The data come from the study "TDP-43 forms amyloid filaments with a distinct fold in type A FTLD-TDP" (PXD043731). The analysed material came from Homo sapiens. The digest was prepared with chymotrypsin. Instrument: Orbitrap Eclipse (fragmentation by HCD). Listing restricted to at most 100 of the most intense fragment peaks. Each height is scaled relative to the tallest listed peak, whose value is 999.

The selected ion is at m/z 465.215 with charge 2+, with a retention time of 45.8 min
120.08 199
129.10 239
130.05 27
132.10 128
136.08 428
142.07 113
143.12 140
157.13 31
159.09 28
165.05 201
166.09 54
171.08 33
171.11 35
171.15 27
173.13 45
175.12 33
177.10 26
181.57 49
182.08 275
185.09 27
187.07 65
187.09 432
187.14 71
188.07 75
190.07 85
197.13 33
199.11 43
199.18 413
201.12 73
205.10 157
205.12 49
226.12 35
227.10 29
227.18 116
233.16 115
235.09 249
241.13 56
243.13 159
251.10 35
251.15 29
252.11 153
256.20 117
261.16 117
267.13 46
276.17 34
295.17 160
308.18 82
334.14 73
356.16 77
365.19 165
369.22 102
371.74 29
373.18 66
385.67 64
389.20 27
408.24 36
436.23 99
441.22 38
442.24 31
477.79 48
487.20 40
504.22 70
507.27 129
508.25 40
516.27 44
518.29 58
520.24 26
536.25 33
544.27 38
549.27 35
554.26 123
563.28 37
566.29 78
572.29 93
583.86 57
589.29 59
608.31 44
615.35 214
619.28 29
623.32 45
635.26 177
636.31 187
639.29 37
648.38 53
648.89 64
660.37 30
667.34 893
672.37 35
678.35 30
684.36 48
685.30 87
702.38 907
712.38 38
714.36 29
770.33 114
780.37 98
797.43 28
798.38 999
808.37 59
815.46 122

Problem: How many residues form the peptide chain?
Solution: Residues: 7.

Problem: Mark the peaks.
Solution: 132.10 is y1, 295.17 is y2, 566.29 is y4, 667.34 is y5, 798.38 is y6, 520.24 is b4, 635.26 is b5, 549.27 is y4-NH3, 780.37 is y6-H2O, 252.11 is b4-NH3^2, 235.09 is a2, 373.18 is int. TRD, 389.20 is int. MTR, 504.22 is int. MTRD, 536.25 is int. TRDY, 136.08 is immonium Y

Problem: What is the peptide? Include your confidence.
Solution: MMTRDYL (near certain)
Apparently also in the isolation window: NHLAAELY/2 at m/z 465.74, with 182.08 is y1, 365.19 is b3, 436.23 is b4, 507.27 is b5, 636.31 is b6